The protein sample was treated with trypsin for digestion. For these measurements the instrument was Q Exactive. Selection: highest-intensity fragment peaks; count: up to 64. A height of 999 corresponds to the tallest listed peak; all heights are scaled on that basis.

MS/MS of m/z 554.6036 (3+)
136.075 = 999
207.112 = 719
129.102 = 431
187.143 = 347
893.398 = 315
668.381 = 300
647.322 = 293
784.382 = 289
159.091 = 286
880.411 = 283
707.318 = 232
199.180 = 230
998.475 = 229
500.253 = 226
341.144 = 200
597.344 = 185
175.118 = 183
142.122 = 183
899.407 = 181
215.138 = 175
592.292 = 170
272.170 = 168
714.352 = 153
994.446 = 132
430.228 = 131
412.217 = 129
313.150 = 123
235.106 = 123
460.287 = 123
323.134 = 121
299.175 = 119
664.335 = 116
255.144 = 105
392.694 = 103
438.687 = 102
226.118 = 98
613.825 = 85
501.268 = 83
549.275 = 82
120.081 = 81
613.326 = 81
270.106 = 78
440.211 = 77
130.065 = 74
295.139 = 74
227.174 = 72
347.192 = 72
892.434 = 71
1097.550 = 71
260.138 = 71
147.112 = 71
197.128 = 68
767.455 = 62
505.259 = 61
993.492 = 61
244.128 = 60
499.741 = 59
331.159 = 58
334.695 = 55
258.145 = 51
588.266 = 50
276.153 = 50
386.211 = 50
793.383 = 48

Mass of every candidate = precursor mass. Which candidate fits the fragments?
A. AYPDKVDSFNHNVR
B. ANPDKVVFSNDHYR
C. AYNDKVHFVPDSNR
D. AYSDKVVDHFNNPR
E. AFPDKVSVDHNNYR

(D)
How many b and y ions does each candidate match? 3 for A, 1 for B, 4 for C, 15 for D and 1 for E.

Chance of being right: 99%
Assigned peaks:
175.118 y1
272.170 y2
386.211 y3
500.253 y4
647.322 y5
784.382 y6
392.694 y6(2+)
899.407 y7
998.475 y8
499.741 y8(2+)
1097.550 y9
549.275 y9(2+)
613.326 y10(2+)
714.352 y12(2+)
235.106 b2
255.144 y2-NH3
207.112 a2
244.128 DK internal
313.150 SDK-H2O internal
331.159 SDK internal
430.228 SDKV internal
120.081 immonium F
136.075 immonium Y
613.825 y10(2+) iso1
Probably co-isolated: ITWDSSAAEK, 2+, precursor 554.27. Ions: y1 147.112, b2 215.138, y2 276.153, y3 347.192, y5 505.259, y6 592.292, y7 707.318, y8 893.398, y9 994.446